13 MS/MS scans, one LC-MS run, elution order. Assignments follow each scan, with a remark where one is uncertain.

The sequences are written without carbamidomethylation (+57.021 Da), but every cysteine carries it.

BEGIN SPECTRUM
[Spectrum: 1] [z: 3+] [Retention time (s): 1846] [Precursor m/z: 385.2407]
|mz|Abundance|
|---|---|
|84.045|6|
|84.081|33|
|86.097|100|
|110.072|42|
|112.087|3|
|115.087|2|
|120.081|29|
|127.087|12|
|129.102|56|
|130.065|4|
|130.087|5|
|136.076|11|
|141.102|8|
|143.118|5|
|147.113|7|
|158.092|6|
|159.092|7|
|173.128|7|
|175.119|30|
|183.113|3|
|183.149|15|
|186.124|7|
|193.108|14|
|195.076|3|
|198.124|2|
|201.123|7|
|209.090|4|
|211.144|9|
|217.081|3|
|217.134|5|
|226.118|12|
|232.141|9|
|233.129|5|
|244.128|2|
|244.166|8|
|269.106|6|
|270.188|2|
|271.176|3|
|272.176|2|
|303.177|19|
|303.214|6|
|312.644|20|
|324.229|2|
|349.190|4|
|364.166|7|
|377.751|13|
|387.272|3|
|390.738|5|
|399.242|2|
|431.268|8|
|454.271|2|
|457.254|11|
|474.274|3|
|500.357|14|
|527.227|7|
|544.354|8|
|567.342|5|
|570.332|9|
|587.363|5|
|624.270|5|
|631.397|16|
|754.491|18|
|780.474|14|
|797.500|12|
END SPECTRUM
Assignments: 175.119 is y1, 232.141 is y2, 303.177 is y3, 474.274 is y4, 587.363 is y5, 797.500 is y7, 454.271 is b4, 158.092 is y1-NH3, 457.254 is y4-NH3, 570.332 is y5-NH3, 780.474 is y7-NH3, 390.738 is y7-NH3 2+, 201.123 is a2, 324.229 is int(PIL), 84.081 is Imm-K-NH3, 86.097 is Imm-L/I, 112.087 is Imm-R-NH3
Likeliest peptide: IDKPILK[+43.0058]AGR
Posterior probability: 0.80
Close rivals: IDK[+43.0058]PILKAGR [0.05]
Same sequence; the site is what is uncertain.
Organism: Dreissena polymorpha
Precursor neutral mass: 1152.700 Da

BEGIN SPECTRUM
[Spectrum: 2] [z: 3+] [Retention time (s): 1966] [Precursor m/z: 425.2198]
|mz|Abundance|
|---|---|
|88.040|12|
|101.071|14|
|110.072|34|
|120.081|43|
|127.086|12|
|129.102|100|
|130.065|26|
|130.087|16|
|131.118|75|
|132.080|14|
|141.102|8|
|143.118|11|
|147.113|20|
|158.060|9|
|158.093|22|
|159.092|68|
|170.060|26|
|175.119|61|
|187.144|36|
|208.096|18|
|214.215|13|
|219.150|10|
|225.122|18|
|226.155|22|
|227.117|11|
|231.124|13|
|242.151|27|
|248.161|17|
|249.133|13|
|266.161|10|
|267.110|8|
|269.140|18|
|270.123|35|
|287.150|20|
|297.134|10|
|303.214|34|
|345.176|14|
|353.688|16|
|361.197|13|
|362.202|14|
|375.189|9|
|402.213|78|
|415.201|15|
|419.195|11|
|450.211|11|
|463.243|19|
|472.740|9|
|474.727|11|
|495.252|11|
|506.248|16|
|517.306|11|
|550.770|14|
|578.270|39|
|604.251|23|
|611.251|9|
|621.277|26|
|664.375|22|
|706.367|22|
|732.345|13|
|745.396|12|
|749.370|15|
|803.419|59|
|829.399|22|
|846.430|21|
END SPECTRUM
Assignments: 175.119 is y1, 303.214 is y2, 463.243 is y3, 578.270 is y4, 706.367 is y5, 353.688 is y5 2+, 803.419 is y6, 402.213 is y6 2+, 495.252 is y7 2+, 158.093 is y1-NH3, 345.176 is y5-NH3 2+, 550.770 is y8-NH3 2+, 129.102 is a1, 88.040 is Imm-D, 101.071 is Imm-Q, 159.092 is Imm-W
Likeliest peptide: [+43.0058]-LQWPKDCKR
Posterior probability: 0.65
Close rivals: LQWPK[+43.0058]DCKR [0.15]
Same sequence; the site is what is uncertain.
Precursor neutral mass: 1272.638 Da

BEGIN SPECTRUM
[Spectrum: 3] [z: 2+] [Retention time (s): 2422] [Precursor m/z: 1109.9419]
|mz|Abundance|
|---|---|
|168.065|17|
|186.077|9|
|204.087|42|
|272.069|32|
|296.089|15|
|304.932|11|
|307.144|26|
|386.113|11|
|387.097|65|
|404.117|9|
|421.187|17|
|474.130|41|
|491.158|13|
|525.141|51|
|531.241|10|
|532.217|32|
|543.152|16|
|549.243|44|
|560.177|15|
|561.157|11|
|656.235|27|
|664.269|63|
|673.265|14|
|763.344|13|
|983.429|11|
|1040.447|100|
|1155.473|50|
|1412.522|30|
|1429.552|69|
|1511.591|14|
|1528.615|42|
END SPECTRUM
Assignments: 307.144 is y2, 421.187 is y3, 549.243 is y4, 664.269 is y5, 763.344 is y6, 983.429 is y8, 1040.447 is y9, 1155.473 is y10, 1429.552 is y12, 1528.615 is y13, 404.117 is b3, 491.158 is b4, 532.217 is y4-NH3, 1412.522 is y12-NH3, 1511.591 is y13-NH3, 272.069 is b2-NH3, 386.113 is b3-H2O, 387.097 is b3-NH3, 474.130 is b4-NH3, 560.177 is b5-H2O, 561.157 is b5-NH3, 673.265 is b6-H2O
Likeliest peptide: QCDSSIVCNN[+0.9840]GGYVDQNCK
Posterior probability: 0.98
Monoisotopic mass: 2217.8725 Da
Bond coverage: 12 of 18
Precursor neutral mass: 2217.869 Da
Order taken from the database: Q1-D3, S5-I6, C8-N9, G12-Y13, C18-K19

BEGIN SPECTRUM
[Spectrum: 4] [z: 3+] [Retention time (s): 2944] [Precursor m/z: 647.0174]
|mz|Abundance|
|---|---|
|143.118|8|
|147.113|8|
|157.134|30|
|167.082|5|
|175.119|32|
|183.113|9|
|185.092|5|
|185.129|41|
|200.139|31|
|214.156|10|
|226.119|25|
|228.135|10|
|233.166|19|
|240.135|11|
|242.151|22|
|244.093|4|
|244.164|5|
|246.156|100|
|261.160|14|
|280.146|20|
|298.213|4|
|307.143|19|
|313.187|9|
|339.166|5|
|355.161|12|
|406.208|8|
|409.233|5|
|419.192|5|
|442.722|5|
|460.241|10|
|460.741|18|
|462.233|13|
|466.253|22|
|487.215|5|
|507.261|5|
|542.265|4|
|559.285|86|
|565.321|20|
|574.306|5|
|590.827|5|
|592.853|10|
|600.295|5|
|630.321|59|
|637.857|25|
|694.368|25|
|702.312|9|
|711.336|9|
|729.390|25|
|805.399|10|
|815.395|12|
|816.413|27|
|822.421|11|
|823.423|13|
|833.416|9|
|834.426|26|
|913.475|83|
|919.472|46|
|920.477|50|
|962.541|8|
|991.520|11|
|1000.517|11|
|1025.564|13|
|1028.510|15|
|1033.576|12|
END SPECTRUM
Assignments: 175.119 is y1, 246.156 is y2, 462.233 is y4, 559.285 is y5, 280.146 is y5 2+, 630.321 is y6, 729.390 is y7, 913.475 is y9, 1028.510 is y10, 185.129 is b2, 298.213 is b3, 1025.564 is b9, 157.134 is a2, 167.082 is int(PS-H2O), 185.092 is int(PS), 200.139 is int(LN-CO), 214.156 is int(IQ-CO), 228.135 is int(LN), 242.151 is int(IQ), 244.093 is int(NE), 313.187 is int(AIQ), 487.215 is int(NEKD)
Likeliest peptide: LAIQLNEKDPSVAPTDAR as its M+1 isotope
Posterior probability: 0.99
Monoisotopic mass: 1937.0218 Da
Bond coverage: 10 of 17
Organism: Dreissena polymorpha
Precursor neutral mass: 1938.030 Da (M+1 peak)
Order taken from the database: L1-A2, Q4-K8, P10-S11, T15-D16

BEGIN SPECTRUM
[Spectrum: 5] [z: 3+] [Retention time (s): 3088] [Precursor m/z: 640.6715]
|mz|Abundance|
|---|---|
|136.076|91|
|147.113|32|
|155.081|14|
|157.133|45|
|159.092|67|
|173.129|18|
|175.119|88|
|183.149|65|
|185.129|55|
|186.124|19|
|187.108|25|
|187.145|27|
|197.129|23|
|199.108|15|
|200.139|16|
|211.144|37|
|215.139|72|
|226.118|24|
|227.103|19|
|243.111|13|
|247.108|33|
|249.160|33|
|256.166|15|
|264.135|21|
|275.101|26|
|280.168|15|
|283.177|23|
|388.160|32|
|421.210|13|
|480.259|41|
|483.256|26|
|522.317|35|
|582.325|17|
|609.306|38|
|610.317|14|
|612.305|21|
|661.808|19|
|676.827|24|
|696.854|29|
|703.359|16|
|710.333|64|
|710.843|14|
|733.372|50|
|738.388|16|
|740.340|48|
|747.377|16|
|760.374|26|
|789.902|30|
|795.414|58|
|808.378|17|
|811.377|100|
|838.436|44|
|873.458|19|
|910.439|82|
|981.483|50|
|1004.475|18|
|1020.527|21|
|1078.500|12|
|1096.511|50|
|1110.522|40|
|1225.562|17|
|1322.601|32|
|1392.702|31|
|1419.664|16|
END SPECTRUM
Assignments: no ion series assigned
Likeliest peptide: no peptide assigned
Precursor neutral mass: 1918.993 Da

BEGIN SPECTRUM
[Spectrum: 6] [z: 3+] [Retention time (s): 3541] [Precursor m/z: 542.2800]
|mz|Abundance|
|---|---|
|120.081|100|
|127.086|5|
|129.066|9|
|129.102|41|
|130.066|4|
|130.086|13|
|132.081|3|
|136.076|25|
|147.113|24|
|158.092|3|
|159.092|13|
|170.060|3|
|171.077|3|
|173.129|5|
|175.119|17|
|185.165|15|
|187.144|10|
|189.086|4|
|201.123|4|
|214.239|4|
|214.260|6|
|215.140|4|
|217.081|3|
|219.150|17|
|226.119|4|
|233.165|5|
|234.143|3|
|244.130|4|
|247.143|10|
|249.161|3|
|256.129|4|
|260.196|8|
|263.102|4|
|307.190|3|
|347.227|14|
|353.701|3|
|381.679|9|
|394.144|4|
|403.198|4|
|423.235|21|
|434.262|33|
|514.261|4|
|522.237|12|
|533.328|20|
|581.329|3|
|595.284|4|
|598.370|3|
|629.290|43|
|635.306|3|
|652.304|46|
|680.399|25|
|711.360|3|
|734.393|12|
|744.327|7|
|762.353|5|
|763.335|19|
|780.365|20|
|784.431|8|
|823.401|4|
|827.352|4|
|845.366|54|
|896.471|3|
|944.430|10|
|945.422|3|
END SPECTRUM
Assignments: 147.113 is y1, 260.196 is y2, 347.227 is y3, 434.262 is y4, 533.328 is y5, 680.399 is y6, 217.081 is b2, 845.366 is b7, 944.430 is b8, 129.102 is y1-H2O, 130.086 is y1-NH3, 827.352 is b7-H2O, 189.086 is a2, 514.261 is int(DLRE), 120.081 is Imm-F
Likeliest peptide: TDLREDDVFVSSLK as its M+1 isotope
Posterior probability: 0.99
Monoisotopic mass: 1622.8152 Da
Bond coverage: 8 of 13
Organism: Dreissena polymorpha
Precursor neutral mass: 1623.818 Da (M+1 peak)
Order taken from the database: T1-D2, L3-D7

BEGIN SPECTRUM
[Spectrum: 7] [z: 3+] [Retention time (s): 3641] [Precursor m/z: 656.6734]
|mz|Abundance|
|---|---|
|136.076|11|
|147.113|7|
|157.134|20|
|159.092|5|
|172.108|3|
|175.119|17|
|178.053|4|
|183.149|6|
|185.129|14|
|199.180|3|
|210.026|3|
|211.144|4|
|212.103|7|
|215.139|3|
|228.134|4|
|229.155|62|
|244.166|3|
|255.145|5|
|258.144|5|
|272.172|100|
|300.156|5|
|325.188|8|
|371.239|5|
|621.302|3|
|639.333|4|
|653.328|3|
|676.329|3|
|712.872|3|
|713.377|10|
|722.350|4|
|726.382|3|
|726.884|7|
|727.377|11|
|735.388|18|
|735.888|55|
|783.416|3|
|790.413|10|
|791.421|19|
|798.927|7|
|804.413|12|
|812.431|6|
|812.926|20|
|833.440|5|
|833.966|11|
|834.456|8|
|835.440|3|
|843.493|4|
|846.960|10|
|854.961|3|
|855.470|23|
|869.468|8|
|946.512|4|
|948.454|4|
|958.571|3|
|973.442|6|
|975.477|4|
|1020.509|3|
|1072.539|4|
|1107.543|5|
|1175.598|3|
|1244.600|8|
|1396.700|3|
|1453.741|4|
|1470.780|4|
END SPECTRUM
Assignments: 175.119 is y1, 272.172 is y2, 621.302 is y5, 722.350 is y6, 835.440 is y7, 1020.509 is y9, 1107.543 is y10, 1244.600 is y11, 185.129 is b2, 300.156 is b3, 255.145 is y2-NH3, 157.134 is a2, 325.188 is int(PNL)
Likeliest peptide: LADPNLVHSANLTSFDPR as its M+1 isotope
Posterior probability: 0.98
Monoisotopic mass: 1965.9908 Da
Bond coverage: 10 of 17
Organism: Dreissena polymorpha
Precursor neutral mass: 1966.998 Da (M+1 peak)
Order taken from the database: L1-A2, P4-V7, A10-N11, S14-D16

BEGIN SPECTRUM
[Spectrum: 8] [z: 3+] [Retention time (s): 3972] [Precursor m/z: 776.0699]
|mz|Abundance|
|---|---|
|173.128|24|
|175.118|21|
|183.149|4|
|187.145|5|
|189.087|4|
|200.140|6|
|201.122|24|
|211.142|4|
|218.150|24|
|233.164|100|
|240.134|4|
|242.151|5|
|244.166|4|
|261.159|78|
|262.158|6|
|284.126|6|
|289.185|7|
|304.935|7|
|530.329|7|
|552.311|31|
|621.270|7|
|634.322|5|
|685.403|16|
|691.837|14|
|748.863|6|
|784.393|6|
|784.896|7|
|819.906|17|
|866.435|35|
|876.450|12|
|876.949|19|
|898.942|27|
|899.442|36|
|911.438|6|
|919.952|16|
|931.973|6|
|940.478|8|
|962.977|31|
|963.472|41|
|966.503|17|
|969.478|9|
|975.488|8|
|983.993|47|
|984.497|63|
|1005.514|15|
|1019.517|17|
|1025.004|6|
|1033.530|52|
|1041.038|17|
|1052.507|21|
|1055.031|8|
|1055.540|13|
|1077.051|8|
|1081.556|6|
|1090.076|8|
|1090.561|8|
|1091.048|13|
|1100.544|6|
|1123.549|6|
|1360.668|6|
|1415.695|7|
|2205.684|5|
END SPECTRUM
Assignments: 218.150 is y2, 289.185 is y3, 530.329 is y6, 1081.556 is y11, 748.863 is y15 2+, 784.393 is y16 2+, 819.906 is y17 2+, 876.450 is y18 2+, 940.478 is y19 2+, 983.993 is y20 2+, 1033.530 is y21 2+, 1090.076 is y22 2+, 261.159 is b2, 691.837 is b13 2+, 898.942 is b17 2+, 962.977 is b19 2+, 1019.517 is b20 2+, 1055.031 is b21 2+, 1090.561 is b22 2+, 200.140 is y2-H2O, 201.122 is y2-NH3, 931.973 is y19-NH3 2+, 975.488 is y20-NH3 2+, 1025.004 is y21-NH3 2+, 233.164 is a2, 242.151 is int(QL), 784.896 is y16 2+ iso1, 876.949 is y18 2+ iso1, 899.442 is b17 2+ iso1, 963.472 is b19 2+ iso1, 984.497 is y20 2+ iso1, 1055.540 is b21 2+ iso1
Likeliest peptide: FLVSQLAAGRSDDVTVDAGLAAK plus a sodium ion in place of a proton (+21.982 Da), site not determined
Posterior probability: 0.90
Organism: Dreissena polymorpha
Precursor neutral mass: 2325.188 Da

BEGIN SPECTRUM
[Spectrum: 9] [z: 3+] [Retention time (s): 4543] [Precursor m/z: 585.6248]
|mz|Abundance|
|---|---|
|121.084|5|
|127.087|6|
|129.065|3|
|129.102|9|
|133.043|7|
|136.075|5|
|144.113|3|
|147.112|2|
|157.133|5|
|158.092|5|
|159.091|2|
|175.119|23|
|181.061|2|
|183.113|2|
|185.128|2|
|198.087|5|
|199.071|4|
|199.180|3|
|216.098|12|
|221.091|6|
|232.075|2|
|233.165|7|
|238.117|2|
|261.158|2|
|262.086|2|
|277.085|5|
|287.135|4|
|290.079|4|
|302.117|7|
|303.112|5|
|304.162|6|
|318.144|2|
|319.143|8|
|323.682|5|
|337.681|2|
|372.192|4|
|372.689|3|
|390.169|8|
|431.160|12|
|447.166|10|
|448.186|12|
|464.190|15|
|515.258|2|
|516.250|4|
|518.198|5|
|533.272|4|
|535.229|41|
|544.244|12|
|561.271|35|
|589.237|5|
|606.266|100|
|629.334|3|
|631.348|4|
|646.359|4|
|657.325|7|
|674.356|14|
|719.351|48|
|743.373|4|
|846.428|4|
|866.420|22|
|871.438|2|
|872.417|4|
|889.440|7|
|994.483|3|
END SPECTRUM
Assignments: 175.119 is y1, 304.162 is y2, 464.190 is y3, 535.229 is y4, 606.266 is y5, 719.351 is y6, 866.420 is y7, 994.483 is y8, 319.143 is b2, 448.186 is b3, 561.271 is b4, 674.356 is b5, 337.681 is b5 2+, 889.440 is b7, 158.092 is y1-NH3, 287.135 is y2-NH3, 447.166 is y3-NH3, 518.198 is y4-NH3, 589.237 is y5-NH3, 302.117 is b2-NH3, 431.160 is b3-NH3, 544.244 is b4-NH3, 657.325 is b5-NH3, 743.373 is b6-H2O, 372.192 is b6-H2O 2+, 871.438 is b7-H2O, 872.417 is b7-NH3, 144.113 is a1, 533.272 is a4, 646.359 is a5, 157.133 is int(LA-CO), 185.128 is int(LA), 198.087 is int(SQ-H2O), 216.098 is int(SQ), 232.075 is int(AC), 233.165 is int(FL-CO), 261.158 is int(FL), 262.086 is int(CE-CO), 277.085 is int(M[+15.9949]E), 290.079 is int(CE), 303.112 is int(AAC), 390.169 is int(M[+15.9949]EL), 133.043 is Imm-C(cam)
Likeliest peptide: [+43.0058]-KM[+15.9949]ELISQFLAACER
Posterior probability: 0.80
Close rivals: K[+43.0058]M[+15.9949]ELISQFLAACER [0.05]
Same sequence; the site is what is uncertain.
Organism: Dreissena polymorpha
Precursor neutral mass: 1753.853 Da

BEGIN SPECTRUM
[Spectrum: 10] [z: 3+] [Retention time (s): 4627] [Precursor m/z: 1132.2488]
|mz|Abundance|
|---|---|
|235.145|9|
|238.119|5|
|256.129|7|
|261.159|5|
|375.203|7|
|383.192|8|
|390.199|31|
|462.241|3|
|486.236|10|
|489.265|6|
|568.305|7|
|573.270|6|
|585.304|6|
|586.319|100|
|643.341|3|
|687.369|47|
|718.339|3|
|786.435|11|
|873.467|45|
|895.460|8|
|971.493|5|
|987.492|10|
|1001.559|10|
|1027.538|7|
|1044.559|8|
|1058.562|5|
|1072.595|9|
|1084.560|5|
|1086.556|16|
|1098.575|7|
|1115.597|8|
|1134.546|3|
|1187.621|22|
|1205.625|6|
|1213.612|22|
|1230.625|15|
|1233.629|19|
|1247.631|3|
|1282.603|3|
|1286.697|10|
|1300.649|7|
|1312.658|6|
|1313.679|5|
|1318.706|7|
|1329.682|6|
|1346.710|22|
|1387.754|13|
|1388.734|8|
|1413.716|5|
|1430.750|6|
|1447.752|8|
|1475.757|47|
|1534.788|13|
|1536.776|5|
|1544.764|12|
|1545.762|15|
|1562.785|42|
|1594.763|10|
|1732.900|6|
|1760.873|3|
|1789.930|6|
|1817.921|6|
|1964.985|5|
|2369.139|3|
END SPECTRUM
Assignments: 390.199 is y4, 489.265 is y5, 586.319 is y6, 687.369 is y7, 786.435 is y8, 873.467 is y9, 1044.559 is y10, 1115.597 is y11, 1230.625 is y12, 1329.682 is y13, 1430.750 is y14, 987.492 is b9, 1086.556 is b10, 1233.629 is b11, 1346.710 is b12, 1475.757 is b13, 1562.785 is b14, 1760.873 is b16, 1817.921 is b17, 1964.985 is b18, 568.305 is y6-H2O, 1027.538 is y10-NH3, 1098.575 is y11-NH3, 1213.612 is y12-NH3, 1312.658 is y13-NH3, 1413.716 is y14-NH3, 1544.764 is b14-H2O, 1545.762 is b14-NH3, 235.145 is a2, 1058.562 is a10, 1205.625 is a11, 1447.752 is a13, 1534.788 is a14, 1732.900 is a16, 238.119 is int(PTG-H2O), 256.129 is int(PTG), 261.159 is int(FL), 383.192 is int(PVGE)
Likeliest peptide: VYGPGLERDVFLESPTGFTVDAK[+43.0058]SVTPVGEGK
Posterior probability: 0.85
Monoisotopic mass: 3393.7093 Da
Bond coverage: 19 of 31
Organism: Dreissena polymorpha
Precursor neutral mass: 3393.725 Da
Order taken from the database: V1-D9, P15-T16, G29-K32

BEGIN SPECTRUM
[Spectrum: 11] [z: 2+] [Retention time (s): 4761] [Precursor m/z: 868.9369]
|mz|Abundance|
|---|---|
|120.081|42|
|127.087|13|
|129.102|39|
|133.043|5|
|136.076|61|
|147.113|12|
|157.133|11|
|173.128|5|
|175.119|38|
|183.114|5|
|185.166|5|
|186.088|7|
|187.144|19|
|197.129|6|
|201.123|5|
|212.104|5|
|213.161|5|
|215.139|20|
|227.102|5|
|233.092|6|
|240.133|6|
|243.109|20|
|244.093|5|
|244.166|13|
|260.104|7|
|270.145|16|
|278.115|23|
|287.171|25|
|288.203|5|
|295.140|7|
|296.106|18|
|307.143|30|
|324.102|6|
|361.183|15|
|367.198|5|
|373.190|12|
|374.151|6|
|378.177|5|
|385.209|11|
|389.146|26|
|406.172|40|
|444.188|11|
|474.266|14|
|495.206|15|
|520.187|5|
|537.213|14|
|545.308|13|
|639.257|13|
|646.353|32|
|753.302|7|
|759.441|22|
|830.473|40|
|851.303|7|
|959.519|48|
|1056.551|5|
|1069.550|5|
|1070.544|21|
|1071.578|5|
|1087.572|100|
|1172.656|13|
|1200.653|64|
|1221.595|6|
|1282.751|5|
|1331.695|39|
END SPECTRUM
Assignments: no ion series assigned
Likeliest peptide: unknown
Precursor neutral mass: 1735.859 Da

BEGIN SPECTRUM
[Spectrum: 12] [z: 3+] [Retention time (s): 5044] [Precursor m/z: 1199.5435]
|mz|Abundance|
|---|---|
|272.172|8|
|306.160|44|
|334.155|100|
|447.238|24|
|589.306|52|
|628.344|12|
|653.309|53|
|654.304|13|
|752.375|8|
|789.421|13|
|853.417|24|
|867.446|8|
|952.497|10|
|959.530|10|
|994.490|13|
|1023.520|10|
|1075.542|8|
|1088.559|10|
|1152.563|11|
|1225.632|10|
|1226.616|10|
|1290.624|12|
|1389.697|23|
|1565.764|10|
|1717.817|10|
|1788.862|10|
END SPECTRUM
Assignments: 653.309 is y5, 752.375 is y6, 853.417 is y7, 952.497 is y8, 1023.520 is y9, 1152.563 is y10, 1565.764 is y13, 334.155 is b2, 447.238 is b3, 589.306 is y5-CH4SO, 789.421 is y7-CH4SO, 959.530 is y9-CH4SO, 1225.632 is y11-CH4SO, 306.160 is a2
Likeliest peptide: FWLMDCQATTESAAMATDIYHEAVTVPYM[+15.9949]AR as its M+1 isotope
Posterior probability: 0.85
Monoisotopic mass: 3594.5928 Da
Bond coverage: 9 of 30
Organism: Dreissena polymorpha
Precursor neutral mass: 3595.609 Da (M+1 peak)
Order taken from the database: F1-W2, M4-D18, I19-H21, P27-R31

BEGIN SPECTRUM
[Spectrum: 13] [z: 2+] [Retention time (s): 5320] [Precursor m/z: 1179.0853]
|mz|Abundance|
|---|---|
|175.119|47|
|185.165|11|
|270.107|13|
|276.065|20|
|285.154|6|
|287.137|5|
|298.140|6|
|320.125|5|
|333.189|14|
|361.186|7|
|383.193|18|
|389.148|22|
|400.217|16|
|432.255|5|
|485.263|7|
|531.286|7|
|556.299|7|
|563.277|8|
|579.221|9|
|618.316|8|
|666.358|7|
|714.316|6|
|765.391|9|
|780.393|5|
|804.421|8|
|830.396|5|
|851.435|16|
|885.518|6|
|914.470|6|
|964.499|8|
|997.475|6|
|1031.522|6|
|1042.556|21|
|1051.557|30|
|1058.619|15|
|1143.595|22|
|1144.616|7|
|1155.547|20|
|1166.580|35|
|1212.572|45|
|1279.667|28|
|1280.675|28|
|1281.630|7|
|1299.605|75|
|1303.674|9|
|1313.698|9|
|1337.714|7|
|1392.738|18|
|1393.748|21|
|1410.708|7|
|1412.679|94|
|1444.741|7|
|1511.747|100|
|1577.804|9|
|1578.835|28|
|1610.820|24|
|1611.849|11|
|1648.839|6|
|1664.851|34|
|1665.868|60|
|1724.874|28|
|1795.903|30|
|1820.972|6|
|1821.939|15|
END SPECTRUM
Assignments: 175.119 is y1, 333.189 is y3, 432.255 is y4, 666.358 is y6, 780.393 is y7, 851.435 is y8, 1051.557 is y10, 1166.580 is y11, 1279.667 is y12, 1392.738 is y13, 1577.804 is y15, 1664.851 is y16, 1820.972 is y18, 389.148 is b3, 320.125 is int(DFG), 1280.675 is y12 iso1, 1393.748 is y13 iso1, 1665.868 is y16 iso1
Likeliest peptide: ICDFGVSGQLIDSLANSFVGTR as its M+1 isotope
Posterior probability: 0.90
Close rivals: ICDFGVSGQ[+0.9840]LIDSLANSFVGTR [0.05]
The 1 Da shift has two readings: isotope or deamidation.
Monoisotopic mass: 2355.1529 Da
Bond coverage: 14 of 21
Organism: Dreissena polymorpha
Precursor neutral mass: 2356.156 Da (M+1 peak)
Order taken from the database: I1-D3, G5-V6, G8-Q9, S13-L14, S17-F18, G20-T21

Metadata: Taxon: Dreissena polymorpha. The proteins were cleaved with trypsin. Note that the instrument was Q Exactive HF.